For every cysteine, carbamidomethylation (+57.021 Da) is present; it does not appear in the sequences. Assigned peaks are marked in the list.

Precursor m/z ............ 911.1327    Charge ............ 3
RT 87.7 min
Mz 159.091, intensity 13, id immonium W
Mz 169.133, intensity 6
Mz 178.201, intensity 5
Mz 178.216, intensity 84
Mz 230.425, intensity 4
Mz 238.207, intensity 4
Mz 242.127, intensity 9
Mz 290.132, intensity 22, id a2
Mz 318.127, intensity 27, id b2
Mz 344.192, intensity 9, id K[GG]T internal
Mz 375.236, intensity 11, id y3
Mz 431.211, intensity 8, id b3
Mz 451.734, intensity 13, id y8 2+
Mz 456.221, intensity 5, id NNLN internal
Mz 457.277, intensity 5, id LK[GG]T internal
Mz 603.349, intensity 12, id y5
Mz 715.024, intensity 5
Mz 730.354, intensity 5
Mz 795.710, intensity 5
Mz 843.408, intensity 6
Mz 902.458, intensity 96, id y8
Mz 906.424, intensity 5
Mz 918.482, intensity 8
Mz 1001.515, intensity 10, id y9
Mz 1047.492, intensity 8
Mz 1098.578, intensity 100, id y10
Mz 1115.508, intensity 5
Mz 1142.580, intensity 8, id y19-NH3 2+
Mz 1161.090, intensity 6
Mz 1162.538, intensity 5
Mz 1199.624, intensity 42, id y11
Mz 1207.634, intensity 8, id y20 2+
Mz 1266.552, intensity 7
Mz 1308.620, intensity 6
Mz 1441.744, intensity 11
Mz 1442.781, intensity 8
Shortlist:
  WMIQYNNLNLK[GG]TPVPSDIDISR (90%)
Modified residues: a diglycine remnant of ubiquitin on K11; Share of listed intensity explained: 66%; Protein: C-1-tetrahydrofolate synthase, cytoplasmic (MTHFD1, P11586); Protein's organism: Homo sapiens; Residues the ladder does not order: W1-M2, Q4-K11, P15-D17, I18-D19, I20-R22

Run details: The sample derives from Homo sapiens. Experimental condition: strain: HEK293T; material: cells; genotype: mysterin RZ finger mutant (H4509A) overexpression; extract: K-ε-GG ubiquitin remnant peptide enrichment. Protein digestion was performed with trypsin. Fragment spectra were generated by HCD and measured on Orbitrap Fusion Lumos.